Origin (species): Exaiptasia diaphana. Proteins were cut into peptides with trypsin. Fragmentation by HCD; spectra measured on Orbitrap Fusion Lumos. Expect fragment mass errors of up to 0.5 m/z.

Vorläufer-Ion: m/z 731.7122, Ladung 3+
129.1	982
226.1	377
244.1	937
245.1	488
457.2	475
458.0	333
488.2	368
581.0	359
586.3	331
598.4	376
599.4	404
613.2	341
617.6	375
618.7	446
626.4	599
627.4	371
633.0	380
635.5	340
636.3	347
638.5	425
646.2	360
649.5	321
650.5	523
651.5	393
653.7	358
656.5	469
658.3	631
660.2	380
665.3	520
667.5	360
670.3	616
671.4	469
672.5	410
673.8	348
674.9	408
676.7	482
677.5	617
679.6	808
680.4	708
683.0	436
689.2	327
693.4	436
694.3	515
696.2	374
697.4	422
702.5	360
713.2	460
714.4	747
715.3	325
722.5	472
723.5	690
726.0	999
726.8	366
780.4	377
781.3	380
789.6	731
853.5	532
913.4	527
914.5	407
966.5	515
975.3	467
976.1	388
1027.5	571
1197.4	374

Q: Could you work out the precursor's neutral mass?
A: 2192.115 Da, i.e. (m/z − 1.00728) × 3.

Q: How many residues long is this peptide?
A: It has 21 residues.

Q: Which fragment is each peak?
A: [(244.1, "y2 +PK"), (658.3, "y6"), (913.4, "y9 +PGT"), (1027.5, "y11 +GG"), (676.7, "y14²⁺ +PVE"), (789.6, "y16²⁺ +PK"), (853.5, "y17²⁺ +K"), (488.2, "b4"), (713.2, "b6 +KP"), (689.2, "b13²⁺"), (226.1, "y2-H2O"), (975.3, "y19²⁺ or b19²⁺"), (726.0, "prec-H2O³⁺")]

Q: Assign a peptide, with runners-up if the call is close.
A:
#1 DENEKPKPVEGGPGTGQTKPK [high, 99%]

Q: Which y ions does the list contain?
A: y2, y6, y9, y11, y14, y16 and y17.